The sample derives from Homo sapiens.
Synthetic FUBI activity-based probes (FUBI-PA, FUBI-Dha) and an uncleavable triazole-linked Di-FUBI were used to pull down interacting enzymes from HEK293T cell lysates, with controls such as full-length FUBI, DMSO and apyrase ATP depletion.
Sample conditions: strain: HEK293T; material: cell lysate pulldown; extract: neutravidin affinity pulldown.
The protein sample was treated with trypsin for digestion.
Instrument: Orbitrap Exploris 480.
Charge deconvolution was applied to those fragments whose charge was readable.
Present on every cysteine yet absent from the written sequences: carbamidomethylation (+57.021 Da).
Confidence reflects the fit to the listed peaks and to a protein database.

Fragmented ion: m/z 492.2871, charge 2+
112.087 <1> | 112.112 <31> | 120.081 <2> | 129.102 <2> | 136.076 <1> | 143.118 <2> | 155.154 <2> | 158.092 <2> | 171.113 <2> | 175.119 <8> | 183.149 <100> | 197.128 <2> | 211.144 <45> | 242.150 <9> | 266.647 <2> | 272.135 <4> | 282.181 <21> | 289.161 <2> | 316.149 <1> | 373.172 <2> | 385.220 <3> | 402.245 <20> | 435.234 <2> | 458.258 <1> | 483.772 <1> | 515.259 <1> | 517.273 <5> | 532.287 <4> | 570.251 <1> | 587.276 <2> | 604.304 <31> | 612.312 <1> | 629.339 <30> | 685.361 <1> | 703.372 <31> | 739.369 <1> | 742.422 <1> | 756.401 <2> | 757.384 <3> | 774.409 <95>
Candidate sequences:
- GALLPPPYR (good, 90%)
Modified residues: none
Elemental formula: C47H74N12O11
Bond coverage: 5 of 8
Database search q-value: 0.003
From protein: OTU domain-containing protein 7B (OTUD7B, Q6GQQ9)
Residues: 762-770
Neutral mass: 982.560 Da
Annotated peaks:
- 112.087: immonium R-NH3
- 136.076: immonium Y
- 158.092: y1-NH3
- 175.119: y1
- 242.150: b3
- 266.647: y4^2
- 435.234: y3
- 483.772: precursor-NH3^2
- 515.259: y4-NH3
- 532.287: y4
- 612.312: y5-NH3
- 629.339: y5
- 742.422: y6